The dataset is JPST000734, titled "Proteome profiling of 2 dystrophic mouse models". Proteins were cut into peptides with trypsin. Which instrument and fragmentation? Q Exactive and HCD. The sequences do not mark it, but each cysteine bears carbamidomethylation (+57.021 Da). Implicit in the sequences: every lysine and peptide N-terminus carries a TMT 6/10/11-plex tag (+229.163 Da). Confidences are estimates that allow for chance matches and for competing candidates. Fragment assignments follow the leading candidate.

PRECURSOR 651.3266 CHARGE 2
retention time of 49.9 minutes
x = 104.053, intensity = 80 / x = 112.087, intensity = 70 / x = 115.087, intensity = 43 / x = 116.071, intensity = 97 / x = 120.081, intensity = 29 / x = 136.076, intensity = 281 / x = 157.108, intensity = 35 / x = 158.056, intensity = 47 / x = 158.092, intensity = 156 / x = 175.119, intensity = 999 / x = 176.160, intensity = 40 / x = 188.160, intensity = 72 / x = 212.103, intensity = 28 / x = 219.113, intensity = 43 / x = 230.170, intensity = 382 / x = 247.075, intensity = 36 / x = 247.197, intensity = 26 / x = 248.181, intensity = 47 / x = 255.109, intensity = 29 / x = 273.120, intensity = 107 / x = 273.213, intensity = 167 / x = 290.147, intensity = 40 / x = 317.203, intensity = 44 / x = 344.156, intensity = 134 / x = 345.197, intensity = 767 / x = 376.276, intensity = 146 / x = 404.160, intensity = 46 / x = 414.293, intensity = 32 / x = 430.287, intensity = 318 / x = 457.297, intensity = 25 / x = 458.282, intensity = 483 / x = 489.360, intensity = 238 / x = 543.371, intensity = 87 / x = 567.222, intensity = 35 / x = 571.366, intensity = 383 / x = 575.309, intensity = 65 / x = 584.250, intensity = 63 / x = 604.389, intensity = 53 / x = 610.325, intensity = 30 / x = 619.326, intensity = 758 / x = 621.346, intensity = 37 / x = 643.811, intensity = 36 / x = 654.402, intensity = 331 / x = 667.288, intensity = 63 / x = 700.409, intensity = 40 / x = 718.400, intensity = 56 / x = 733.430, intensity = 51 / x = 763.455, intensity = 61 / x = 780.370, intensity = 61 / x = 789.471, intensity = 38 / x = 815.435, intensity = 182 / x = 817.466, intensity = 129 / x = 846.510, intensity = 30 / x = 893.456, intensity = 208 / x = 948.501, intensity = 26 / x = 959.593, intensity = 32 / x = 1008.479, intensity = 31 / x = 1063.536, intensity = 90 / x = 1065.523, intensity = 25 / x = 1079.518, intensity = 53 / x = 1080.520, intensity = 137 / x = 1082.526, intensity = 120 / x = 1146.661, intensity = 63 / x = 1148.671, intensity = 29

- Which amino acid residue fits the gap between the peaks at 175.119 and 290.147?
  Subtraction gives 115.028, which matches the residue mass of aspartate (D) (115.027).

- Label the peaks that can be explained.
  175.119: y1 +R, 290.147: y2 +D, 584.250: y4 +YM, 345.197: b1 +D, 458.282: b2 +I, 571.366: b3 +L, 718.400: b4 +M[+15.9949], 157.108: y1-H2O, 158.092: y1-NH3, 273.120: y2-NH3, 404.160: y3-NH3, 567.222: y4-NH3, 667.288: y5-CH4SO, 780.370: y6-CH4SO, 893.456: y7-CH4SO, 654.402: b4-CH4SO, 817.466: b5-CH4SO, 948.501: b6-CH4SO, 1063.536: b7-CH4SO, 317.203: a1, 430.287: a2, 543.371: a3, 619.326: p-CH4SO++, 247.075: internal MD, 104.053: imm M, 112.087: imm R-NH3, 136.076: imm Y, 230.170: whole tag

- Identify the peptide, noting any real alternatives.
  DILM[+15.9949]YMDR
Estimated confidence: 99%
Other candidates: none

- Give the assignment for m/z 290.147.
  What appears at m/z 290.147 is y2, namely the last 2 residues (DR), charge 1+.

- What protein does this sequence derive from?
  Cullin-3 (Cul3, Q9JLV5), residues 121 to 128 (not unique: other genes encoding it, 1).

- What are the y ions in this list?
  y1, y2 and y4.

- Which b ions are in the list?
  b1, b2, b3 and b4.